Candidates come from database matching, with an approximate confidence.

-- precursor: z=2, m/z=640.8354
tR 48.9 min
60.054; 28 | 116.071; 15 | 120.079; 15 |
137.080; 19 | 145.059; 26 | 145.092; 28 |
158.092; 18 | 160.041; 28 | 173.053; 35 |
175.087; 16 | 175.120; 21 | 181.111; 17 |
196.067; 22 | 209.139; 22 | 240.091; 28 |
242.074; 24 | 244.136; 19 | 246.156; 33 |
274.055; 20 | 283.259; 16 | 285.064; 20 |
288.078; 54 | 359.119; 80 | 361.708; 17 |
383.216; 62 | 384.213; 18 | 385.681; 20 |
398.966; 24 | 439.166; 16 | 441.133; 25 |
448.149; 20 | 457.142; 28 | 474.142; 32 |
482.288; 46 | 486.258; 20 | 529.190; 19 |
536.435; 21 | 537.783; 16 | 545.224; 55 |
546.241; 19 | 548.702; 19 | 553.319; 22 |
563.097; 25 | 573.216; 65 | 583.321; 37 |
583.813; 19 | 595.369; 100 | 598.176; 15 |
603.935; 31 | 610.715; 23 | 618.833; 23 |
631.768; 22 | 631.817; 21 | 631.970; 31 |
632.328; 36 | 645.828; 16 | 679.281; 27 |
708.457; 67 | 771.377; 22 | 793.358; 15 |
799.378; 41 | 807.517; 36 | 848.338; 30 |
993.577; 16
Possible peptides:
1. N[Deamidated]GDADVILVHAR (firm)
Molecular formula: C54H89N17O19; Explained intensity: 45%; Bonds covered: 11 of 11; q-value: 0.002; Residues whose order the peaks leave open: none
Ions assigned: 175.120 = y1, 246.156 = y2, 383.216 = y3, 482.288 = y4, 595.369 = y5, 708.457 = y6, 807.517 = y7, 993.577 = y9, 583.321 = y11++, 173.053 = b2, 288.078 = b3, 359.119 = b4, 474.142 = b5, 573.216 = b6, 799.378 = b8, 158.092 = y1-NH3, 145.059 = a2, 631.817 = p-H2O++, 632.328 = p-NH3++

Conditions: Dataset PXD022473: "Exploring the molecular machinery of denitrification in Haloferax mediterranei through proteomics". Material from Haloferax mediterranei ATCC 33500 was analysed. Conditions of this sample: strain: R-4 (ATCC 33500); material: membrane fraction (detergent micelles); genotype: wild type; treatment: anaerobic with 50 mM nitrate (denitrifying); time: 6 days anaerobic incubation; medium: 20% salt water with 0.5% yeast extract; extract: Triton X-100 solubilised membrane proteins; method: reversed-phase peptide LC, positive ESI QTOF, Auto MS/MS. The proteins had been digested by trypsin. Fragmentation | CID.